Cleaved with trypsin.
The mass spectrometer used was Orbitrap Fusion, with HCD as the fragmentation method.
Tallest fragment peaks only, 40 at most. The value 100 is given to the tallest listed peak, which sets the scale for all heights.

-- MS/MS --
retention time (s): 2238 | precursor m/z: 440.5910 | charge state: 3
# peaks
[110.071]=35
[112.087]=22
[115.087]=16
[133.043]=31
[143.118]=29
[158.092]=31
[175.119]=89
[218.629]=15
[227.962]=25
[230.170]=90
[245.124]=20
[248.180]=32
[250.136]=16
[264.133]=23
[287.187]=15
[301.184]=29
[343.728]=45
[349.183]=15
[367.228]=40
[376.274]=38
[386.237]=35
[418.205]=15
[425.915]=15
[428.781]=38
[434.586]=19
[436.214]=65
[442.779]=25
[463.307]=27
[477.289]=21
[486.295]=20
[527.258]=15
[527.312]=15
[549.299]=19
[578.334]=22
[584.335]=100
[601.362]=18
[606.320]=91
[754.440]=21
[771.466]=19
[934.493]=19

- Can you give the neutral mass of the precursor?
  1318.751 Da, the result of (m/z minus 1.00728) times 3.

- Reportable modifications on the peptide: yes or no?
  Yep: a TMT 6/10/11-plex tag on the N-terminus.

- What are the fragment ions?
  175.119 [y1]; 349.183 [y3]; 436.214 [y4]; 549.299 [y5]; 606.320 [y6]; 934.493 [y10]; 601.362 [b4]; 301.184 [b4^2+]; 771.466 [b6]; 386.237 [b6^2+]; 442.779 [b7^2+]; 486.295 [b8^2+]; 158.092 [y1-NH3]; 245.124 [y2-NH3]; 418.205 [y4-H2O]; 527.312 [b3-NH3]; 584.335 [b4-NH3]; 754.440 [b6-NH3]; 477.289 [b8-H2O^2+]; 434.586 [precursor-H2O^3+]; 112.087 [immonium R-NH3]; 230.170 [tag ion]

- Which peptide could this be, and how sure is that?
  1. [TMT6plex]-RTGGIGLSSSR, 99%

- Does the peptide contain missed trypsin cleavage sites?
  Total missed: 1 (after R1).

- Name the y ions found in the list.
  y1, y3, y4, y5, y6 and y10.